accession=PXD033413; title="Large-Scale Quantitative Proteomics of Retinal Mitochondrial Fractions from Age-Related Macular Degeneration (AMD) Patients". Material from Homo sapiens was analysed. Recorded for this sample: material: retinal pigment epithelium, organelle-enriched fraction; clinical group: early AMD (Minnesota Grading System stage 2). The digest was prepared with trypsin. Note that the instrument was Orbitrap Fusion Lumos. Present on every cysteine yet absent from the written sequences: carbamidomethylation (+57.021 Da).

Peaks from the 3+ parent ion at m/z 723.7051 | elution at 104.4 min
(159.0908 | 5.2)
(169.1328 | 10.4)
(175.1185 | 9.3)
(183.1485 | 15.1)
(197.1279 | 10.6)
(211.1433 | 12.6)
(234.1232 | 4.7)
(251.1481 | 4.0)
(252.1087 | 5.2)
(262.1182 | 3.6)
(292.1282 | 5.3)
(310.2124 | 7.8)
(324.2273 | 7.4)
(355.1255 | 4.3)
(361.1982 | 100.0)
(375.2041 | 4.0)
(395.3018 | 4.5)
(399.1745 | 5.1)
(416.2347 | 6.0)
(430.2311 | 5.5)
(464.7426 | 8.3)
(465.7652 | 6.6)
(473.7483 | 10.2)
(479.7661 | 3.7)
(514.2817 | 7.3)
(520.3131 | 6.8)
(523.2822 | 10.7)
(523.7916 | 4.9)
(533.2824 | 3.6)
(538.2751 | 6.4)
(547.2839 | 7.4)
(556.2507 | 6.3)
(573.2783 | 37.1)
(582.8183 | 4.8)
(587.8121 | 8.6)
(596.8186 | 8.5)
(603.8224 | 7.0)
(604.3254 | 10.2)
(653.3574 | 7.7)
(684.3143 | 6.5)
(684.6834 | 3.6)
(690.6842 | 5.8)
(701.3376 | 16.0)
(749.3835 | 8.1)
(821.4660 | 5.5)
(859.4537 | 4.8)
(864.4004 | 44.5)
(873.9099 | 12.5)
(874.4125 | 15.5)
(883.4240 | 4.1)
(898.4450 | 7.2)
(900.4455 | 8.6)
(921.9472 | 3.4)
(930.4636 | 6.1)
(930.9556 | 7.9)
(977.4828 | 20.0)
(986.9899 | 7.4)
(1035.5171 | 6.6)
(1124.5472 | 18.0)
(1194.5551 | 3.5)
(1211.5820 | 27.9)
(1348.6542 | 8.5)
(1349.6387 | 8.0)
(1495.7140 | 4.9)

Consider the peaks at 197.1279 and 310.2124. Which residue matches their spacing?
A difference of 113.0845 is observed; it matches leucine or isoleucine (L/I), residue mass 113.0841.

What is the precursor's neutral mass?
The value is 2168.093 Da, the product of (m/z − 1.00728) and 3.

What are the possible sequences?
VPLLHNFHSFLYQPDWR
Est. probability: 0.99

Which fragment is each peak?
y1 175.1185, y2 361.1982, y4 573.2783, y5 701.3376, y6 864.4004, y7 977.4828, y8 1124.5472, y9 1211.5820, y10 1348.6542, y11 1495.7140, y13++ 873.9099, y15++ 986.9899, y16++ 1035.5171, y16+++ 690.6842, b2 197.1279, b3 310.2124, b7 821.4660, b8++ 479.7661, b9++ 523.2822, b10++ 596.8186, b11++ 653.3574, y4-NH3 556.2507, y5-NH3 684.3143, y9-NH3 1194.5551, y14-NH3++ 921.9472, b9-H2O++ 514.2817, b10-H2O++ 587.8121, a2 169.1328, int(PL-CO) 183.1485, int(PL) 211.1433, int(NF-CO) 234.1232, int(LH) 251.1481, int(HN) 252.1087, int(NF) 262.1182, int(YQ) 292.1282, int(PLL) 324.2273, int(HNF) 399.1745, W immonium 159.0908, y13++ isotope 874.4125